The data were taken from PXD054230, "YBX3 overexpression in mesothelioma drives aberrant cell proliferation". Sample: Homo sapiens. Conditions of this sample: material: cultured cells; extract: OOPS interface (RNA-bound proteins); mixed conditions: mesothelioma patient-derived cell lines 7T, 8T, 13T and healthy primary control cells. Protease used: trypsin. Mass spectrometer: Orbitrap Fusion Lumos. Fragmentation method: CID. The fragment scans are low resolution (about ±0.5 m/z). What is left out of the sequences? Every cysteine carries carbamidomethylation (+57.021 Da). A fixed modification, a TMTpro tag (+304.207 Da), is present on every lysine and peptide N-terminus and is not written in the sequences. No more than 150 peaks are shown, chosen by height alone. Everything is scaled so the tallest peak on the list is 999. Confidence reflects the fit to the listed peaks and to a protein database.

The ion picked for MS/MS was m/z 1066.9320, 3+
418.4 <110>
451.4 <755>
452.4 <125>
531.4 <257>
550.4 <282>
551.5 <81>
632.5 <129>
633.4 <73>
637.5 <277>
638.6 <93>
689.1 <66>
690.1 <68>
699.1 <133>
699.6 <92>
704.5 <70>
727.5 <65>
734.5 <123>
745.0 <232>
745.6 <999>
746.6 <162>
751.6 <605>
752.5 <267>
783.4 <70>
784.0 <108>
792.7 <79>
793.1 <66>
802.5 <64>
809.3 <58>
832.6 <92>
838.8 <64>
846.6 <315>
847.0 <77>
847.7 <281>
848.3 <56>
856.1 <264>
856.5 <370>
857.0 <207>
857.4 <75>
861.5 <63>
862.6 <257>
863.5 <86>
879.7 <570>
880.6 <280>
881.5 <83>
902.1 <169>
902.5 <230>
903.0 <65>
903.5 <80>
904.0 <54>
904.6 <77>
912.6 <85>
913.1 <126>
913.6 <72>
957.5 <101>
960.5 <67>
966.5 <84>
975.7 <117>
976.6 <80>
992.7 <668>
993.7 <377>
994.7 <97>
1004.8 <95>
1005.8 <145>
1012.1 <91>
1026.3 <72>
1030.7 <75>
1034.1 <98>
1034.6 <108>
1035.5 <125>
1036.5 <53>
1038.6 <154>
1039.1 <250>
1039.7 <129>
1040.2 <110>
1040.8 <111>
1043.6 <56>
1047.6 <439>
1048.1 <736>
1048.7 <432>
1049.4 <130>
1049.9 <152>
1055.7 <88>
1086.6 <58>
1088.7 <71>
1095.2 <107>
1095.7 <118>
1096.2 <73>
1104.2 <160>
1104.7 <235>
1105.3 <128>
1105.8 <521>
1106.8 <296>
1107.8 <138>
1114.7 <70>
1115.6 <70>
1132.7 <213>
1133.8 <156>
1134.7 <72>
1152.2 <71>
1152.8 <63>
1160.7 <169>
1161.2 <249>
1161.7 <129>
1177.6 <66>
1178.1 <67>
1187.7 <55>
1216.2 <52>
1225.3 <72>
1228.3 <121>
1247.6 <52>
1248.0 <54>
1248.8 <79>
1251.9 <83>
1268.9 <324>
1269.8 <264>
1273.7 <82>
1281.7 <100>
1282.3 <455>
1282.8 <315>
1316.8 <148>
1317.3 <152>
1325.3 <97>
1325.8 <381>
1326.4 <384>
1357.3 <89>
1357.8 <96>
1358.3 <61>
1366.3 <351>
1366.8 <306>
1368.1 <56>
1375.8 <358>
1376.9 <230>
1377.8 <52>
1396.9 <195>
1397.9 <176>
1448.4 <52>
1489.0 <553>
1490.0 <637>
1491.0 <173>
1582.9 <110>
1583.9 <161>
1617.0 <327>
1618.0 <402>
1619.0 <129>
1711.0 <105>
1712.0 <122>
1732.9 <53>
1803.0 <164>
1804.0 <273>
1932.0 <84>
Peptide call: IITITGTQDQIQN(deam)AQYLLQNSVK
Match confidence: probable
Mods: deamidation on N13
Precursor mass error: -1.6 ppm
Share of listed intensity explained: 55%
Cleavages seen: 20 of 22
Taxon: Homo sapiens
Measured neutral mass: 3197.774 Da
Marked peaks: 418.4 b1+ | 451.4 y1+ | 452.4 y1+ M+1 | 531.4 b2+ | 550.4 y2+ | 551.5 y2+ M+1 | 632.5 b3+ | 637.5 y3+ | 638.6 y3+ M+1 | 699.1 y9++ | 727.5 b4-H2O+ | 745.0 b11++ | 745.6 b4+ | 746.6 b4+ M+1 | 751.6 y4+ | 752.5 y4+ M+1 | 809.3 b12++ | 846.6 b5+ | 847.0 y12-H2O++ | 856.1 y12++ | 861.5 y5-H2O+ | 862.6 y5-NH3+ | 863.5 y5-NH3+ M+1 | 879.7 y5+ | 880.6 y5+ M+1 | 902.1 b14++ | 912.6 y13++ | 992.7 y6+ | 993.7 y6+ M+1 | 1004.8 b7+ | 1034.1 y15++ | 1038.6 b16-H2O++ | 1047.6 b16++ | 1088.7 y7-NH3+ | 1095.2 b17-H2O++ | 1104.2 b17++ | 1105.8 y7+ | 1106.8 y7+ M+1 | 1114.7 b8-H2O+ | 1132.7 b8+ | 1133.8 b8+ M+1 | 1160.7 b18++ | 1248.0 b9+ | 1251.9 y8-NH3+ | 1268.9 y8+ | 1269.8 y8+ M+1 | 1281.7 b20++ | 1325.3 b21++ | 1375.8 b10+ | 1376.9 b10+ M+1 | 1396.9 y9+ | 1397.9 y9+ M+1 | 1489.0 b11+ | 1490.0 b11+ M+1 | 1582.9 y11+ | 1617.0 b12+ | 1618.0 b12+ M+1 | 1711.0 y12+ | 1712.0 y12+ M+1 | 1803.0 b14+